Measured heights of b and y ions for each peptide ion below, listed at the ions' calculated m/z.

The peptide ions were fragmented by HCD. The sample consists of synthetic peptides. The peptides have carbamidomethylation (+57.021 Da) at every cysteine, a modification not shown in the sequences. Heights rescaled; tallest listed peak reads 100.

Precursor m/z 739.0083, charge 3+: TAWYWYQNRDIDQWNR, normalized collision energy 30
173.092	11	b2
175.119	5	y1
289.162	1	y2
359.171	13	b3
475.241	2	y3
522.235	3	b4
551.773	1	y8^2
603.300	29	y4
608.794	6	y9^2
672.824	11	y10^2
718.327	6	y5
754.355	47	y11^2
831.411	6	y6
847.395	100	y12^2
928.927	99	y13^2
946.438	3	y7
1021.966	57	y14^2
1057.485	5	y15^2

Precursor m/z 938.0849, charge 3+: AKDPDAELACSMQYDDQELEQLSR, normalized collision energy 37
175.119	52	y1
200.139	22	b2
262.151	59	y2
315.166	28	b3
375.235	36	y3
503.294	73	y4
527.246	18	b5
598.283	18	b6
632.336	76	y5
709.308	13	b13^2
727.326	41	b7
745.420	100	y6
840.410	34	b8
874.463	70	y7
911.447	20	b9
1002.521	61	y8
1117.548	56	y9
1158.510	14	b11
1232.575	73	y10
1289.550	10	b12
1395.639	66	y11
1523.697	14	y12
1654.738	6	y13

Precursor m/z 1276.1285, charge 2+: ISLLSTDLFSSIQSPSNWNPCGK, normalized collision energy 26
204.134	4	y2
314.207	20	b3
461.218	100	y4
575.261	45	y5
730.398	25	b7
761.340	6	y6
843.482	14	b8
875.383	6	y7
990.551	17	b9
1059.468	87	y9
1077.583	5	b10
1146.500	71	y10
1274.558	42	y11
1387.642	20	y12
1474.674	30	y13
1492.789	7	b14
1561.706	43	y14
1708.775	23	y15

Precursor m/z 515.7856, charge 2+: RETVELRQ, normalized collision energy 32
147.076	87	y1
286.151	32	b2
387.199	8	b3
416.262	58	y3
442.751	58	b7^2
486.267	28	b4
615.310	100	b5
728.394	30	b6
745.420	26	y6
874.463	22	y7

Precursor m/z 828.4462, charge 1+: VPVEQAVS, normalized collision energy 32
197.128	44	b2
205.118	2	y2
296.197	14	b3
404.214	4	y4
425.239	35	b4
533.257	3	y5
553.298	39	b5
624.335	100	b6
723.404	24	b7
729.378	11	y7

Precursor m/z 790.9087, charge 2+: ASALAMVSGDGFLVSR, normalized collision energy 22
175.119	4	y1
230.114	10	b3
262.151	22	y2
343.198	14	b4
361.219	10	y3
414.235	22	b5
474.303	6	y4
545.275	24	b6
621.372	2	y5
644.344	33	b7
676.356	8	y13^2
678.393	12	y6
711.874	2	y14^2
731.376	14	b8
755.390	6	y15^2
793.420	10	y7
850.442	53	y8
903.424	4	b10
937.474	100	y9
1036.542	49	y10
1107.514	6	b12
1167.583	49	y11
1220.598	4	b13
1238.620	33	y12
1319.666	10	b14

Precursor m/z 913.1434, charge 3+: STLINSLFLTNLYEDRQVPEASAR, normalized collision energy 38
175.119	69	y1
189.087	41	b2
246.156	9	y2
302.171	31	b3
333.188	13	y3
404.225	74	y4
415.255	7	b4
507.278	100	y9^2
529.298	2	b5
533.268	6	y5
564.791	30	y10^2
616.330	4	b6
629.313	6	y11^2
630.321	87	y6
710.844	9	y12^2
729.389	22	y7
767.386	13	y13^2
824.408	11	y14^2
857.448	26	y8
874.932	30	y15^2
931.474	33	y16^2
1005.008	61	y17^2
1013.549	13	y9
1061.550	24	y18^2
1105.066	24	y19^2
1128.576	4	y10
1162.088	48	y20^2
1204.657	4	b11
1218.630	13	y21^2
1275.172	4	y22^2

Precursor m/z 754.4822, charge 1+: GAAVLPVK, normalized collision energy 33
129.066	2	b2
147.113	15	y1
200.103	27	b3
246.181	7	y2
299.171	47	b4
343.234	100	y3
412.255	8	b5
456.318	21	y4
509.308	4	b6
555.386	4	y5
608.377	1	b7
626.424	2	y6

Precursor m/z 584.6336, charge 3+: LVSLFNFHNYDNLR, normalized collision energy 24
213.160	14	b2
300.192	2	b3
402.246	3	y3
517.273	2	y4
539.757	1	y8^2
596.778	4	y9^2
670.313	13	y10^2
680.336	2	y5
726.855	7	y11^2
770.371	100	y12^2
794.379	3	y6
819.905	8	y13^2
931.438	3	y7
1078.506	1	y8

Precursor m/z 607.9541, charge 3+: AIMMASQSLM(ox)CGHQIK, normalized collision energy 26
147.113	5	y1
185.128	20	b2
260.197	2	y2
316.169	8	b3
388.255	3	y3
545.263	3	y9^2
582.336	1	y5
609.292	3	y10^2
652.808	15	y11^2
688.326	44	y12^2
742.366	4	y6
753.847	43	y13^2
819.367	100	y14^2
820.369	25	b8
889.402	5	y7
1002.486	3	y8
1089.518	5	y9

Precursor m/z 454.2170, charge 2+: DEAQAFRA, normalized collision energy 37
245.077	100	b2
246.156	17	y2
316.114	10	b3
393.224	51	y3
464.262	85	y4
592.320	67	y5
663.357	67	y6

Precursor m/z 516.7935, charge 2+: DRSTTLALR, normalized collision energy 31
175.119	27	y1
272.135	5	b2
288.203	2	y2
359.240	3	y3
373.196	2	b7^2
459.280	100	y8^2
472.324	2	y4
561.263	2	b5
573.372	4	y5
674.347	4	b6
745.384	10	b7
761.452	14	y7
858.468	10	b8

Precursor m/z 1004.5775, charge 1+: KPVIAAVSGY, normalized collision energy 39
182.081	9	y1
226.155	59	b2
239.103	4	y2
325.223	100	b3
326.135	5	y3
438.307	44	b4
509.345	26	b5
580.382	34	b6
679.450	8	b7
766.482	1	b8

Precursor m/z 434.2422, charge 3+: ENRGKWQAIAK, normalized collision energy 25
147.113	100	y1
218.150	50	y2
358.708	25	y6^2
386.198	50	b6^2
402.271	75	y4
485.746	50	b8^2
530.330	50	y5
542.288	25	b9^2
577.807	50	b10^2
585.310	50	b5